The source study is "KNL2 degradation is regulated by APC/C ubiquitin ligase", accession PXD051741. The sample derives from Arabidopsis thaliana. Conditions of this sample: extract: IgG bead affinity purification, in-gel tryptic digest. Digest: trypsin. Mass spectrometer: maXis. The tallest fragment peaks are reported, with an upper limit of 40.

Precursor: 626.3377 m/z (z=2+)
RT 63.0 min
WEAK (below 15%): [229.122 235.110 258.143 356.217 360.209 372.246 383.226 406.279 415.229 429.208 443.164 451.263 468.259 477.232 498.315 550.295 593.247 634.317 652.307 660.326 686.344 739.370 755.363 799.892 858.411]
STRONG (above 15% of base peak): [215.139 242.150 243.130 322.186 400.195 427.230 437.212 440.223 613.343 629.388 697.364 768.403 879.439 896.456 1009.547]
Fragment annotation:
* 322.19 = y2 +FR
* 437.21 = y3 +D
* 550.30 = y4 +I
* 697.36 = y5 +F
* 768.40 = y6 +A
* 896.46 = y7 +Q
* 1009.55 = y8 +L
* 243.13 = b2 +EL
* 356.22 = b3 +L
* 879.44 = y7-NH3
* 440.22 = y7-NH3++
* 215.14 = a2
* 242.15 = internal-LQ
Match: ELLQAFIDFR (prob. 0.99)
Modifications: none
Formula: C59H90N14O16
Calculated monoisotopic mass: 1250.6659 Da
Explained intensity: 60%
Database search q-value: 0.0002
Measured neutral mass: 1250.661 Da
Stretches of unproven order: E1-L2, F9-R10